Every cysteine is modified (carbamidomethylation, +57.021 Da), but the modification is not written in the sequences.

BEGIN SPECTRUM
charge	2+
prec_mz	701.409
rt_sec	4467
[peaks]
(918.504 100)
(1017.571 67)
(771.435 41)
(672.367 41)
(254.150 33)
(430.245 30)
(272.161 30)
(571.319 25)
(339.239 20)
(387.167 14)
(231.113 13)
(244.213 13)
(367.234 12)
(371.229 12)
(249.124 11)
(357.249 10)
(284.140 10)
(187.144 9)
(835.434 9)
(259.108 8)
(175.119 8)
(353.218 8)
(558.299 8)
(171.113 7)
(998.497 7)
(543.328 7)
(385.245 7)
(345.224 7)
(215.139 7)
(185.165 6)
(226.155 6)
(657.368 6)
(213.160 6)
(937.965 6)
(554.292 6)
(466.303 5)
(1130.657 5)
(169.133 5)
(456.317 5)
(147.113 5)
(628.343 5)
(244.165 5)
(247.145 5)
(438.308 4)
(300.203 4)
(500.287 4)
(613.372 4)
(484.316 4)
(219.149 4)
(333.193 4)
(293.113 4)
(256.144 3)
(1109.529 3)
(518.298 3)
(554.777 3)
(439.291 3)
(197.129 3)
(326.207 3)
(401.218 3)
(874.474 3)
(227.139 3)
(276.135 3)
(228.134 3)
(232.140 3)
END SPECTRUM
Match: LGTIVFVTPELGR (secure)
Molecular formula: C65H108N16O18; Theoretical neutral mass: 1400.8028 Da; Cleavages seen: 10 of 12; From protein: Glycosyltransferase, putative (EHI_085980, C4M353); Organism: Entamoeba histolytica; Observed mass: 1400.803 Da; Residues whose order the peaks leave open: L1-G2, P9-E10
Identified fragments: 175.119 [y1], 232.140 [y2], 345.224 [y3], 571.319 [y5], 672.367 [y6], 771.435 [y7], 918.504 [y8], 1017.571 [y9], 1130.657 [y10], 171.113 [b2], 272.161 [b3], 385.245 [b4], 484.316 [b5], 554.292 [y5-NH3], 500.287 [y9-H2O++], 254.150 [b3-H2O], 367.234 [b4-H2O], 466.303 [b5-H2O], 613.372 [b6-H2O], 244.165 [a3], 357.249 [a4], 456.317 [a5], 185.165 [IV-CO internal], 187.144 [TI-CO internal], 197.129 [TI-H2O internal], 213.160 [IV internal], 215.139 [TI internal], 219.149 [VF-CO internal], 247.145 [VF internal], 371.229 [GTIV internal]
Probably mixed in: EFQYYELPWK, 2+, precursor 701.84. Ions: 147.113 [y1], 333.193 [y2], 430.245 [y3], 543.328 [y4], 835.434 [y6], 998.497 [y7]

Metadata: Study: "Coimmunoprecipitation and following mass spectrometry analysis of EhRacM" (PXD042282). The sample under study is from Entamoeba histolytica HM-1:IMSS. Sample conditions: strain: HM-1:IMSS; material: trophozoites; genotype: empty vector (pEhEx-HA mock); treatment: DSP crosslinking; medium: BIS medium; extract: anti-HA co-immunoprecipitation eluate. Digestion enzyme: trypsin. Spectra were acquired on Orbitrap Fusion Lumos.